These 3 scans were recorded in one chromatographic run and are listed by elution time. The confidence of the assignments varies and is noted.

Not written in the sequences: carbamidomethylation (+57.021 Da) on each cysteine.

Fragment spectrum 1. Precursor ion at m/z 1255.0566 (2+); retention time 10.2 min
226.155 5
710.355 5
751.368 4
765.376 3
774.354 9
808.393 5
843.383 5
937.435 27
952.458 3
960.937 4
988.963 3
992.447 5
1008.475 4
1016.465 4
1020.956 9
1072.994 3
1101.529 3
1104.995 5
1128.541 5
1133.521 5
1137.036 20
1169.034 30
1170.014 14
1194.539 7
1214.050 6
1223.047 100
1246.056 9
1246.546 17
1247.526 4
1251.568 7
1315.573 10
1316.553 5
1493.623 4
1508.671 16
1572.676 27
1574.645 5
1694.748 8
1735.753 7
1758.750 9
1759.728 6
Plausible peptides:
  GDAGPAGPKGEP[Oxidation]GSP[Oxidation]GENGAP[Oxidation]GQM[Oxidation]GPR: doubtful, 20%
  GDAGPAGPKGEP[Oxidation]GSP[Oxidation]GENGAP[Oxidation]GQMGP[Oxidation]R: doubtful, 20%
  something else: tentative, 60%
Positional isomers that this scan does not fully resolve.
Marked peaks, taking the likeliest candidate:
226.155 5 int PK
710.355 5 y(7)-CH4SO+
751.368 4 b(9)+
765.376 3 ?
774.354 9 y(7)+
808.393 5 b(10)+
843.383 5 ?
937.435 27 b(11)+
952.458 3 y(10)-CH4SO+
960.937 4 ?
988.963 3 y(21)-CH4SO++
992.447 5 y(20)++
1008.475 4 ?
1016.465 4 y(10)+
1020.956 9 y(21)++
1072.994 3 ?
1101.529 3 ?
1104.995 5 y(23)++
1128.541 5 ?
1133.521 5 y(24)++
1137.036 20 y(25)-CH4SO++
1169.034 30 y(25)++
1170.014 14 ?
1194.539 7 b(14)+
1214.050 6 ?
1223.047 100 ?
1246.056 9 precursor-H2O++
1246.546 17 precursor-NH3++
1247.526 4 ?
1251.568 7 y(13)-CH4SO+
1315.573 10 y(13)+
1316.553 5 ?
1493.623 4 b(17)+
1508.671 16 y(16)-CH4SO+
1572.676 27 y(16)+
1574.645 5 ?
1694.748 8 y(18)-CH4SO+
1735.753 7 b(20)+
1758.750 9 y(18)+
1759.728 6 ?

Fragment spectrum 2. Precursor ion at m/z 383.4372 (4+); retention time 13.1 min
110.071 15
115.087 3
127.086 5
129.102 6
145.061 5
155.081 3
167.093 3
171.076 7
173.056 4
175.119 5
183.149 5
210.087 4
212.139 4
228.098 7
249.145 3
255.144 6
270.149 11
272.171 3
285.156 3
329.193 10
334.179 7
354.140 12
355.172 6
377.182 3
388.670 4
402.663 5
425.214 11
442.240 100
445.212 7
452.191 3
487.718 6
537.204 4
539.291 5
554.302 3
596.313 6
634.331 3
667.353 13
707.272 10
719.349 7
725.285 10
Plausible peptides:
  DGTSGHP[Oxidation]GPIGPP[Oxidation]GPR: leaning, 70%
  something else: doubtful, 30%
Marked peaks:
110.071 15 immonium H
115.087 3 ?
127.086 5 int GP-CO
129.102 6 ?
145.061 5 a(2)+
155.081 3 int GP
167.093 3 ?
171.076 7 int P[Oxidation]G
173.056 4 b(2)+
175.119 5 y(1)+
183.149 5 ?
210.087 4 ?
212.139 4 ?
228.098 7 ?
249.145 3 ?
255.144 6 y(2)-NH3+
270.149 11 y(5)++
272.171 3 y(2)+
285.156 3 ?
329.193 10 y(3)+
334.179 7 ?
354.140 12 b(8)-H2O++
355.172 6 ?
377.182 3 ?
388.670 4 ?
402.663 5 b(9)-H2O++
425.214 11 y(4)-NH3+
442.240 100 y(4)+
445.212 7 ?
452.191 3 ?
487.718 6 b(11)-H2O++
537.204 4 b(6)-H2O+
539.291 5 y(5)+
554.302 3 ?
596.313 6 y(6)+
634.331 3 ?
667.353 13 ?
707.272 10 b(8)-H2O+
719.349 7 ?
725.285 10 b(8)+

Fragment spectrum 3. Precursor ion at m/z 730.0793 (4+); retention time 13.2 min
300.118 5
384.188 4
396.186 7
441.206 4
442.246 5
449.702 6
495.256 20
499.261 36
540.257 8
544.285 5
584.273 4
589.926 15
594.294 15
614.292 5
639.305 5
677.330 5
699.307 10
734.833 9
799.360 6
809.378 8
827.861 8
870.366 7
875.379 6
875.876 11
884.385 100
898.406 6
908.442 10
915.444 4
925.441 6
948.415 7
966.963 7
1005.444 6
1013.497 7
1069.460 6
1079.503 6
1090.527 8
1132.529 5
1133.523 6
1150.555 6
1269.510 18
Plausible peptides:
  GPP[Oxidation]GAVGSP[Oxidation]GVNGAP[Oxidation]GEAGRDGNP[Oxidation]GNDGPP[Oxidation]GR: leaning, 65%
  something else: doubtful, 35%
Marked peaks:
300.118 5 int P[Oxidation]GE
384.188 4 int P[Oxidation]GVN
396.186 7 b(5)+
441.206 4 int P[Oxidation]GVNG
442.246 5 y(4)+
449.702 6 y(9)++
495.256 20 b(6)+
499.261 36 y(5)+
540.257 8 ?
544.285 5 ?
584.273 4 ?
589.926 15 y(18)+++
594.294 15 ?
614.292 5 y(6)+
639.305 5 b(8)+
677.330 5 ?
699.307 10 y(14)++
734.833 9 y(15)++
799.360 6 y(16)++
809.378 8 b(10)+
827.861 8 y(17)++
870.366 7 ?
875.379 6 y(18)-H2O++
875.876 11 y(18)-NH3++
884.385 100 y(18)++
898.406 6 y(9)+
908.442 10 b(11)+
915.444 4 ?
925.441 6 ?
948.415 7 y(20)++
966.963 7 ?
1005.444 6 y(21)++
1013.497 7 ?
1069.460 6 y(11)+
1079.503 6 b(13)+
1090.527 8 ?
1132.529 5 b(14)-H2O+
1133.523 6 b(14)-NH3+
1150.555 6 b(14)+
1269.510 18 ?

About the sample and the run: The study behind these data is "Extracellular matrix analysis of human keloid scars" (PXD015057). The origin of the sample is Homo sapiens. Discovery proteomics comparing the extracellular matrix of keloid dermis with normal scar and normal skin dermis, to describe qualitative matrix differences in pathological scarring. Each tissue was sequentially extracted, and the salt-soluble (NaCl) and integral guanidine-soluble (GuHCl) fractions were analysed separately. The sample: material: dermis (de-epithelialized skin); extract: 4 M guanidine hydrochloride (integral ECM fraction). The digest was prepared with trypsin. The mass spectrometer was Q Exactive.